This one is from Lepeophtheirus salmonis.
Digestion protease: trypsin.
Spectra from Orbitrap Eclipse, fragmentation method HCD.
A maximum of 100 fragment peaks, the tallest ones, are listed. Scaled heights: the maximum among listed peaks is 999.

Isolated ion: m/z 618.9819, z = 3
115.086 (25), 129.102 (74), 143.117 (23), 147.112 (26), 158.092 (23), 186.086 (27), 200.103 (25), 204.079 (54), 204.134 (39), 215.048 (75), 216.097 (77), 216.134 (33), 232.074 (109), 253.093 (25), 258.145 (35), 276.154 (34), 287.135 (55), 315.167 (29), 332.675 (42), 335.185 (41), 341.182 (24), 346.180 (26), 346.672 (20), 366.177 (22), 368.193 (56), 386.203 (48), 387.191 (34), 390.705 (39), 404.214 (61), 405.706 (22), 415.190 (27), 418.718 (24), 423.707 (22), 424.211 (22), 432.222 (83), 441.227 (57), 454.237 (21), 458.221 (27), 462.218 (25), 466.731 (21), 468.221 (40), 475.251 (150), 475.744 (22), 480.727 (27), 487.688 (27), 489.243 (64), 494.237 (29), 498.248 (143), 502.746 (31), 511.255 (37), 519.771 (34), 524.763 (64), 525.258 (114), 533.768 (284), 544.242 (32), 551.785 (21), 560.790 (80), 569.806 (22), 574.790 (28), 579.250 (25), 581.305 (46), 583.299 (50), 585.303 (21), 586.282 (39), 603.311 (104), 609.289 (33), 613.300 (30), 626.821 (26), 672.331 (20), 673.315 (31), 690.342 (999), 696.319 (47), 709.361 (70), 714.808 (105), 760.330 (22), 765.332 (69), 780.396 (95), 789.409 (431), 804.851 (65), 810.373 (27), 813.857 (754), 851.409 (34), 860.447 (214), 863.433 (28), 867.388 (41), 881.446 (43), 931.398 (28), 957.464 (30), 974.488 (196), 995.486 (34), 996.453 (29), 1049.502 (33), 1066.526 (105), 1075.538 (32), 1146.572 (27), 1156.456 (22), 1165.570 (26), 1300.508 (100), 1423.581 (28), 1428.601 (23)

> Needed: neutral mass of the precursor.
Multiplying (m/z − 1.00728) by 3 gives a neutral mass of 1853.924 Da.

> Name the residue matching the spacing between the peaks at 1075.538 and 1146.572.
The gap equals 71.034 and corresponds to alanine (A), which has a residue mass of 71.037.

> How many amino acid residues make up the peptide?
Residue count: 17.

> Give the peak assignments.
  147.112 y1 +K
  276.154 y2 +E
  404.214 y3 +Q
  475.251 y4 +A
  603.311 y5 +Q
  690.342 y6 +S
  789.409 y7 +V
  860.447 y8 +A
  974.488 y9 +N
  1075.538 y10 +T
  1146.572 y11 +A
  216.134 b2 +SK
  468.221 b4 +HD
  581.305 b5 +I
  709.361 b6 +Q
  780.396 b7 +A
  390.705 b7 2+
  881.446 b8 +T
  441.227 b8 2+
  995.486 b9 +N
  498.248 b9 2+
  1066.526 b10 +A
  533.768 b10 2+
  583.299 b11 2+ +V
  626.821 b12 2+ +S
  129.102 y1-H2O
  258.145 y2-H2O
  386.203 y3-H2O
  387.191 y3-NH3
  458.221 y4-NH3
  585.303 y5-H2O
  586.282 y5-NH3
  672.331 y6-H2O
  673.315 y6-NH3
  957.464 y9-NH3
  335.185 b3-H2O
  346.180 b6-H2O 2+
  346.672 b6-NH3 2+
  863.433 b8-H2O
  432.222 b8-H2O 2+
  489.243 b9-H2O 2+
  1049.502 b10-NH3
  524.763 b10-H2O 2+
  525.258 b10-NH3 2+
  574.790 b11-NH3 2+
  613.300 precursor-NH3 3+
  158.092 int. NA-CO
  186.086 int. NA
  200.103 int. QA
  216.097 int. TN
  253.093 int. HD
  287.135 int. ATN
  315.167 int. VSQ
  366.177 int. HDI
  415.190 int. QATN
  494.237 int. HDIQ

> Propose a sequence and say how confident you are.
SKHDIQATNAVSQAQEK
Probability: 0.99
Another precursor seems to contribute: AC[Carbamidomethyl]PTKGSC[Carbamidomethyl]EGNSFEEGK (3+), giving y2 204.134, b2 232.074, y4 462.218, y5 609.289, y6 696.319, y8 867.388, y10 1156.456, y12 1300.508, y13 1428.601